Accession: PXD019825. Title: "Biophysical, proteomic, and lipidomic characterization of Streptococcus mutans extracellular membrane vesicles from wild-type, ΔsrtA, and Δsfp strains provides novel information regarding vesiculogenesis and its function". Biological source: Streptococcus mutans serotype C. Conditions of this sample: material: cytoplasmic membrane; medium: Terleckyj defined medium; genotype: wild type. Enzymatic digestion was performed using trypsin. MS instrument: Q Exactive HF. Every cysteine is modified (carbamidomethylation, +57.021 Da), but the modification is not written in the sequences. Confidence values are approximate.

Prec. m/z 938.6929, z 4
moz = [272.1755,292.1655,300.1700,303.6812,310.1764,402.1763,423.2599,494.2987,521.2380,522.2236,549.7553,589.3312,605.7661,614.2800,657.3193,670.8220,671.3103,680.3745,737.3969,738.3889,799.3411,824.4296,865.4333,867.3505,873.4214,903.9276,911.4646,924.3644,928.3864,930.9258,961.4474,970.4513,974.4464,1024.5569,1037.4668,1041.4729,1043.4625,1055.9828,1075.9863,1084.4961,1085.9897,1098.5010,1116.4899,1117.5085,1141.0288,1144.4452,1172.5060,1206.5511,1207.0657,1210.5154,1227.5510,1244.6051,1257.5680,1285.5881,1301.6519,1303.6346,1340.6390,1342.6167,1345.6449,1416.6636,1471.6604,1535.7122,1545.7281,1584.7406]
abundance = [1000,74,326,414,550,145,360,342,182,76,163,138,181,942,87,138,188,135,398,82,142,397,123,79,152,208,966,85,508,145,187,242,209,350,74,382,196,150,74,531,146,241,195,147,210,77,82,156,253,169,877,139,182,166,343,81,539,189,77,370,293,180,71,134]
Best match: WIAANHNYQEIMLGYSDSNKDGGYLSSGWALYK
Reliability: almost certain
Mods: none | Calculated mass: 3750.7413 Da | Precursor error: +0.3 ppm | Share of listed intensity explained: 69% | Backbone bonds with an ion: 21 of 32 | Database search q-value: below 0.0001
Peaks accounted for:
272.1755 a2
292.1655 y2-H2O
300.1700 b2
310.1764 y2
402.1763 SGWA internal
423.2599 y3
494.2987 y4
549.7553 b9²⁺
605.7661 b10-NH3²⁺
614.2800 b10²⁺
670.8220 b11²⁺
680.3745 y5
737.3969 y6
824.4296 y7
873.4214 y16²⁺
911.4646 y8
930.9258 y17²⁺
970.4513 b8
974.4464 y18²⁺
1024.5569 y9
1055.9828 y19²⁺
1075.9863 y20-NH3²⁺
1084.4961 y20²⁺
1098.5010 b9
1141.0288 y21²⁺
1206.5511 y22²⁺
1210.5154 b10-NH3
1227.5510 b10
1301.6519 y12
1340.6390 b11
1416.6636 y13
1471.6604 b12
1584.7406 b13